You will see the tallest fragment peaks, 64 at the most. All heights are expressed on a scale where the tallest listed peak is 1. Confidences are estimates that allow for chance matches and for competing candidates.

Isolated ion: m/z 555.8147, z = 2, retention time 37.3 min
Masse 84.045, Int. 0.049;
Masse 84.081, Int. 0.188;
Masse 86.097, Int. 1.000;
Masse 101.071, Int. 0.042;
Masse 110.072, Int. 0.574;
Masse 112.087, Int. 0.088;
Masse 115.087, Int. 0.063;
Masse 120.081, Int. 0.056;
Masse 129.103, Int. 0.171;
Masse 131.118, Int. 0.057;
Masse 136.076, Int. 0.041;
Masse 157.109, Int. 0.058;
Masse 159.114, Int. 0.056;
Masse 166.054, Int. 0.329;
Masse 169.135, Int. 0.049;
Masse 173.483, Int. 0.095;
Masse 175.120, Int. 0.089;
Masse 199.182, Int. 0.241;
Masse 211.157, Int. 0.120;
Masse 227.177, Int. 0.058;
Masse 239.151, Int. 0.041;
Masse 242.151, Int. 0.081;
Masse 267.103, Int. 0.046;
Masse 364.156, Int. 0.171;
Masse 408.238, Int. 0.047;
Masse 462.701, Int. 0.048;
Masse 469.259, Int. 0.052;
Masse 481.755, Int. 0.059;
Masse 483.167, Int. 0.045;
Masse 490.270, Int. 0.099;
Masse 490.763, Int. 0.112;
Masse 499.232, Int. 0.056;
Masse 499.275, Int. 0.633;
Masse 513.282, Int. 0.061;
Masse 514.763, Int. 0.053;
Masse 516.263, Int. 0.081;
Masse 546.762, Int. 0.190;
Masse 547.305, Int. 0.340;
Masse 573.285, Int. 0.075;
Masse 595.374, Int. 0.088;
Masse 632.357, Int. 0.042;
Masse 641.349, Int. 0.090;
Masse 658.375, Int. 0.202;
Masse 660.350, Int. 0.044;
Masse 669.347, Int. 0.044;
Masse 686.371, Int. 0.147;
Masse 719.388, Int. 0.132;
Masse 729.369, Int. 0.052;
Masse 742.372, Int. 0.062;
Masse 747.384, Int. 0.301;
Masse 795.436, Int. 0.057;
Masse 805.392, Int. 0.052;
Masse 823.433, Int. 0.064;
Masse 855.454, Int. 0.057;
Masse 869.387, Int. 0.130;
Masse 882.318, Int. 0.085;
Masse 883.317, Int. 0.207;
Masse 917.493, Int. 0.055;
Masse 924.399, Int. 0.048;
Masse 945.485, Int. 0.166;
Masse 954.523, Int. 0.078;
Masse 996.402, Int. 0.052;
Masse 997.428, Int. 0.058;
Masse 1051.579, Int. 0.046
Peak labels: 86.097 imm L/I, 110.072 imm H, 547.305 precursor-NH3++, 658.375 a6+, 686.371 b6+, 490.270 b8++, 112.087 imm R-NH3, 595.374 y5+, 516.263 b4+, 954.523 y8+, 573.285 b5+, 823.433 b7+, 481.755 b8-NH3++, 855.454 y7+, 795.436 a7+, 499.232 b4-NH3+, 84.045 imm E-H2O, 408.238 y3-NH3+, 669.347 b6-NH3+, 239.151 b2-NH3+
Interpretation: RVMEGLHRL
Posterior probability: 99%
Mods: none
Chemical formula: C47H83N17O12S
Monoisotopic mass: 1109.6128 Da
Precursor mass error: +1.9 ppm
Intensity explained: 40%
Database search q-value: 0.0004
Protein match: UDP-glucose:glycoprotein glucosyltransferase 1 (UGGT1, Q9NYU2)
Position in protein: 419-427
Order not fixed by the main ion series: M3-E4

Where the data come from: Sample species: Homo sapiens. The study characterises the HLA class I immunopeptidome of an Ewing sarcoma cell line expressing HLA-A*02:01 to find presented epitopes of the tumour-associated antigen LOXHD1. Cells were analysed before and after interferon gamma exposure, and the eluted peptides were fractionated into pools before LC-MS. Experimental condition: run type: fraction series; strain: SK-N-MC expressing HLA-A*02:01; material: cells; health: Ewing sarcoma; treatment: interferon gamma; dose: 100 IU/mL; time: 24 h; extract: HLA class I peptides (bb7.2 immunoprecipitation); fraction: 7. The peptides were analyzed without enzymatic digestion. Acquisition details: instrument Orbitrap Fusion, fragmentation HCD.